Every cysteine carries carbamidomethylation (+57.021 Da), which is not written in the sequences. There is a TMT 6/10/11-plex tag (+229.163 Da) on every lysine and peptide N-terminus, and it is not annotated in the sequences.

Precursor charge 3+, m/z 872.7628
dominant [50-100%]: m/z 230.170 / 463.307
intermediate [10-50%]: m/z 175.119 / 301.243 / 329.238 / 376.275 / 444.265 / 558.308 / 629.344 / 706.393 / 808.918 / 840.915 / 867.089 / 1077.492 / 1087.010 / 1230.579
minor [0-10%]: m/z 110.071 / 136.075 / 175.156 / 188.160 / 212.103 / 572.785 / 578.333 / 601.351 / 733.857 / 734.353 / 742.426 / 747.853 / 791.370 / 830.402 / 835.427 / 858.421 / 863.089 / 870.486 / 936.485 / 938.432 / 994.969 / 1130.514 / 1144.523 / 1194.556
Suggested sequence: VDNALQSGNSQESVTEQDSK plus a sodium ion in place of a proton (+21.982 Da), site not determined 90%
Neutral mass: 2615.267 Da
What each peak is:
230.170: cleaved tag
463.307: y2
444.265: b2
867.089: precursor-NH3^3
376.275: y1
329.238: b1
301.243: a1
558.308: b3
629.344: b4
706.393: y4
1087.010: y18^2
742.426: b5
601.351: a4
936.485: y6
1144.523: y19^2
578.333: y3
870.486: b6
835.427: y5

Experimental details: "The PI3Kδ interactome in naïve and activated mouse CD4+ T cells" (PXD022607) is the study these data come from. In terms of species, the sample is from Mus musculus. enzyme=trypsin. Fragmentation was carried out by HCD, with Q Exactive Plus as the instrument.